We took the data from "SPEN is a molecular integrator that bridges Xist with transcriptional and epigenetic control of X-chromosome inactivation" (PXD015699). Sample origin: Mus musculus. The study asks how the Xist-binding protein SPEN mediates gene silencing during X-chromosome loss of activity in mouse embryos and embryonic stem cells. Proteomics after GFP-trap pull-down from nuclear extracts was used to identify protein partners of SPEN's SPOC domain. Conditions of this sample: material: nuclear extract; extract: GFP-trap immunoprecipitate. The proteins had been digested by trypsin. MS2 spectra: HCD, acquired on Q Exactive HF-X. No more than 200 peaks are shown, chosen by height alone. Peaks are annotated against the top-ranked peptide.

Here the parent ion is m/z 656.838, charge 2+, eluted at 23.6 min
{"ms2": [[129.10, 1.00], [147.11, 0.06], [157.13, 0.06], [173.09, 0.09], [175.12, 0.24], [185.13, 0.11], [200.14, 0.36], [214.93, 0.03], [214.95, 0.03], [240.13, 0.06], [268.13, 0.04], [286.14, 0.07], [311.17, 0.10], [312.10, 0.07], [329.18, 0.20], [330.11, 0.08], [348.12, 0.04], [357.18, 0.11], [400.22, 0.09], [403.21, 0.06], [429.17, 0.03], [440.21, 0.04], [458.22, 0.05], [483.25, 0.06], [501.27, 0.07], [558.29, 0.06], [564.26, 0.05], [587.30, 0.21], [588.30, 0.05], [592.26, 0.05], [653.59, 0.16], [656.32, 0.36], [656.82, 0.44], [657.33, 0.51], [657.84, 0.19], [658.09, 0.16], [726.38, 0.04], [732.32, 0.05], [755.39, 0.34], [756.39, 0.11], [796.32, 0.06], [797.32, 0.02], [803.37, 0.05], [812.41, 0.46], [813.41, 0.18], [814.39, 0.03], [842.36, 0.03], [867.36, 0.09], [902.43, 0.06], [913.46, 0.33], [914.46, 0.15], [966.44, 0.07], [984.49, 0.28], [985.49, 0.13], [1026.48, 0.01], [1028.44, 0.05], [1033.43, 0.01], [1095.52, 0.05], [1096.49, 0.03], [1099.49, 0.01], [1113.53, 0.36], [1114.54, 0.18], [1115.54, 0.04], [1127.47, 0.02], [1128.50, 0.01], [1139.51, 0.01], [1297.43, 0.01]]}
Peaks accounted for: 175.12 [y1]; 403.21 [y3]; 587.30 [y5]; 755.39 [y7]; 812.41 [y8]; 913.46 [y9]; 984.49 [y10]; 1113.53 [y11]; 200.14 [b2]; 329.18 [b3]; 400.22 [b4]; 501.27 [b5]; 558.29 [b6]; 726.38 [b8]; 1095.52 [y11-H2O]; 311.17 [b3-H2O]; 483.25 [b5-H2O]; 173.09 [int(AT)]; 588.30 [y5 13C]; 756.39 [y7 13C]; 813.41 [y8 13C]; 914.46 [y9 13C]; 985.49 [y10 13C]; 1114.54 [y11 13C]; 1115.54 [y11 13C2]
Sequences that fit:
* AKEATGPAPSPMR | 0.99
Formula: C55H93N17O18S
Backbone bonds with an ion: 8 of 12
Protein: Cell division cycle protein 20 homolog (Cdc20, Q9JJ66)
Position in protein: 32-44
Taxon: Mus musculus
Neutral mass: 1311.661 Da